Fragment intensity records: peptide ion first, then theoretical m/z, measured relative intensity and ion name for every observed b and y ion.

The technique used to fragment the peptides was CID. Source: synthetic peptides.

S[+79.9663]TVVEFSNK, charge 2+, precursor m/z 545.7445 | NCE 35
261.16=90 [y2+]
269.05=40 [b2+]
312.65=10 [y5++]
348.19=280 [y3+]
368.12=610 [b3+]
411.72=40 [y7++]
467.19=430 [b4+]
495.26=470 [y4+]
596.23=210 [b5+]
624.30=800 [y5+]
723.37=1000 [y6+]
743.30=110 [b6+]
822.44=110 [y7+]
830.33=30 [b7+]
944.38=20 [b8+]

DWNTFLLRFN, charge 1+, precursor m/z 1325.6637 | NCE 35
436.23=32 [y3+]
517.20=32 [b4+]
549.31=32 [y4+]
662.40=48 [y5+]
664.27=48 [b5+]
777.36=97 [b6+]
809.47=65 [y6+]
890.44=97 [b7+]
910.51=48 [y7+]
1024.56=32 [y8+]
1046.54=419 [b8+]
1193.61=1000 [b9+]
1210.64=871 [y9+]

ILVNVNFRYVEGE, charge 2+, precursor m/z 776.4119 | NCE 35
227.18=53 [b2+]
326.24=137 [b3+]
334.12=137 [y3+]
376.68=158 [y6++]
433.19=42 [y4+]
440.29=95 [b4+]
450.22=21 [y7++]
478.79=21 [b8++]
507.24=21 [y8++]
539.36=158 [b5+]
556.77=42 [y9++]
560.32=158 [b9++]
596.26=284 [y5+]
609.85=200 [b10++]
613.79=74 [y10++]
653.40=179 [b6+]
663.33=368 [y11++]
674.37=1000 [b11++]
702.89=400 [b12++]
752.36=389 [y6+]
800.47=105 [b7+]
899.43=221 [y7+]
956.57=211 [b8+]
1013.47=653 [y8+]
1112.54=179 [y9+]
1119.63=179 [b9+]
1218.70=779 [b10+]
1226.58=274 [y10+]
1325.65=211 [y11+]
1347.74=105 [b11+]

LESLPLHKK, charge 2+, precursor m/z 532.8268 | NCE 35
243.13=340 [b2+]
275.21=60 [y2+]
311.71=320 [y5++]
330.17=220 [b3+]
368.25=30 [y6++]
395.73=20 [b7++]
412.27=650 [y3+]
443.25=70 [b4+]
459.77=100 [b8++]
476.28=280 [y8++]
525.35=70 [y4+]
622.40=1000 [y5+]
653.39=20 [b6+]
735.49=130 [y6+]
790.45=120 [b7+]
822.52=860 [y7+]
918.54=190 [b8+]
951.56=40 [y8+]

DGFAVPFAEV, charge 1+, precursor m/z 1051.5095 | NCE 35
490.23=20 [b5+]
562.29=1000 [y5+]
661.36=50 [y6+]
732.39=20 [y7+]
734.35=40 [b7+]
805.39=210 [b8+]
934.43=340 [b9+]

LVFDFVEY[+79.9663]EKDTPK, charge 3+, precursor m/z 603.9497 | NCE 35
213.16=50 [b2+]
360.23=10 [b3+]
460.24=10 [y4+]
475.26=10 [b4+]
480.71=10 [y7++]
545.23=20 [y8++]
588.34=20 [y5+]
594.76=100 [y9++]
668.30=40 [y10++]
721.39=20 [b6+]
725.81=60 [y11++]
783.84=40 [b12++]
799.34=1000 [y12++]
832.37=20 [b13++]
848.88=30 [y13++]

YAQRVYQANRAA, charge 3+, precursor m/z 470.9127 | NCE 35
235.11=180 [b2+]
251.64=20 [y5++]
260.14=20 [b4++]
309.67=40 [b5++]
315.67=40 [y6++]
317.19=20 [y3+]
363.17=40 [b3+]
391.20=120 [b6++]
397.20=80 [y7++]
431.24=160 [y4+]
446.74=100 [y8++]
455.23=150 [b7++]
490.75=70 [b8++]
502.27=390 [y5+]
519.27=40 [b4+]
524.79=140 [y9++]
547.77=20 [b9++]
588.82=1000 [y10++]
618.34=100 [b5+]
624.33=310 [y11++]
625.82=30 [b10++]
630.33=240 [y6+]
661.34=70 [b11++]
781.40=50 [b6+]
793.40=60 [y7+]

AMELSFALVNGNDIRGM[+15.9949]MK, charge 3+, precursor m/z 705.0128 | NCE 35
203.08=20 [b2+]
332.13=80 [b3+]
433.71=20 [y7++]
445.21=90 [b4+]
490.74=20 [y8++]
519.25=60 [y9++]
532.24=60 [b5+]
576.27=200 [y10++]
625.80=260 [y11++]
638.31=90 [y5+]
679.31=80 [b6+]
682.34=230 [y12++]
717.86=280 [y13++]
750.35=40 [b7+]
751.40=10 [y6+]
791.40=450 [y14++]
816.41=20 [b15++]
834.91=720 [y15++]
844.92=30 [b16++]
863.43=50 [b8+]
866.42=10 [y7+]
891.46=450 [y16++]
918.44=20 [b17++]
955.98=1000 [y17++]
962.50=40 [b9+]
983.96=10 [b18++]
1021.50=10 [y18++]
1076.54=30 [b10+]
1133.57=40 [b11+]
1151.53=10 [y10+]

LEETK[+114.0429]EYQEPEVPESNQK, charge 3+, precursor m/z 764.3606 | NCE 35
243.13=40 [b2+]
275.17=20 [y2+]
351.67=100 [y6++]
372.18=50 [b3+]
389.21=20 [y3+]
401.21=30 [y7++]
465.73=10 [y8++]
473.22=40 [b4+]
476.25=50 [y4+]
504.24=20 [b7++]
514.26=730 [y9++]
568.27=50 [b8++]
578.78=60 [y10++]
605.29=30 [y5+]
632.79=260 [b9++]
642.81=70 [y11++]
681.31=50 [b10++]
702.34=1000 [y6+]
715.36=150 [b5+]
724.34=120 [y12++]
745.84=530 [b11++]
788.86=60 [y13++]
795.37=220 [b12++]
801.41=150 [y7+]
844.40=100 [b6+]
908.42=20 [b14++]
909.93=130 [y14++]
930.45=50 [y8+]
951.93=40 [b15++]
960.45=160 [y15++]
1007.47=80 [b7+]
1008.96=40 [b16++]
1024.97=450 [y16++]
1027.51=510 [y9+]
1072.98=20 [b17++]
1089.50=30 [y17++]
1135.53=110 [b8+]
1156.55=60 [y10+]
1264.57=270 [b9+]
1284.61=20 [y11+]
1490.66=10 [b11+]
1589.73=20 [b12+]

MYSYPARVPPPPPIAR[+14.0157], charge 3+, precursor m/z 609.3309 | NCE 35
295.11=80 [b2+]
332.71=80 [y6++]
381.24=90 [y7++]
382.14=30 [b3+]
429.76=1000 [y8++]
435.20=10 [b7++]
470.31=30 [y4+]
479.30=10 [y9++]
484.74=110 [b8++]
533.26=210 [b9++]
545.21=30 [b4+]
557.35=30 [y10++]
567.36=90 [y5+]
581.79=100 [b10++]
592.87=30 [y11++]
630.32=80 [b11++]
641.39=260 [y12++]
642.26=260 [b5+]
664.41=110 [y6+]
678.84=20 [b12++]
722.92=40 [y13++]
761.47=150 [y7+]
766.44=780 [y14++]
783.91=10 [b14++]
847.97=120 [y15++]
858.52=80 [y8+]
869.40=10 [b7+]
968.47=300 [b8+]

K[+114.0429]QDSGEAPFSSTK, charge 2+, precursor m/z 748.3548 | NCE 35
248.16=30 [y2+]
335.19=70 [y3+]
369.20=10 [y7++]
371.20=190 [b2+]
422.22=130 [y4+]
486.23=190 [b3+]
537.75=40 [b9++]
569.29=60 [y5+]
573.26=120 [b4+]
627.29=10 [y12++]
630.28=80 [b5+]
666.35=990 [y6+]
675.30=10 [b12++]
737.38=340 [y7+]
759.33=130 [b6+]
830.36=500 [b7+]
866.43=100 [y8+]
923.45=340 [y9+]
927.42=20 [b8+]
1010.48=490 [y10+]
1074.49=120 [b9+]
1125.51=1000 [y11+]
1161.52=80 [b10+]
1248.55=60 [b11+]
1253.56=60 [y12+]
1349.60=40 [b12+]

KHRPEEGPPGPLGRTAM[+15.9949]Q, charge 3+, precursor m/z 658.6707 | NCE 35
294.11=49 [y2+]
324.68=12 [b5++]
389.20=37 [b6++]
417.71=25 [b7++]
422.26=74 [b3+]
445.23=99 [y8++]
466.20=235 [y4+]
514.77=99 [b9++]
519.32=12 [b4+]
522.27=62 [y10++]
543.28=185 [b10++]
570.80=222 [y11++]
591.80=37 [b11++]
599.31=123 [y12++]
622.30=49 [y5+]
648.36=123 [b5+]
679.32=136 [y6+]
728.35=12 [y14++]
754.91=25 [b14++]
777.40=333 [b6+]
792.40=49 [y7+]
805.43=12 [b15++]
834.42=173 [b7+]
840.95=99 [b16++]
854.93=247 [y16++]
889.46=271 [y8+]
914.47=296 [b17++]
923.45=1000 [y17++]
931.47=37 [b8+]
946.48=136 [y9+]
1043.53=259 [y10+]
1085.55=49 [b10+]
1197.60=25 [y12+]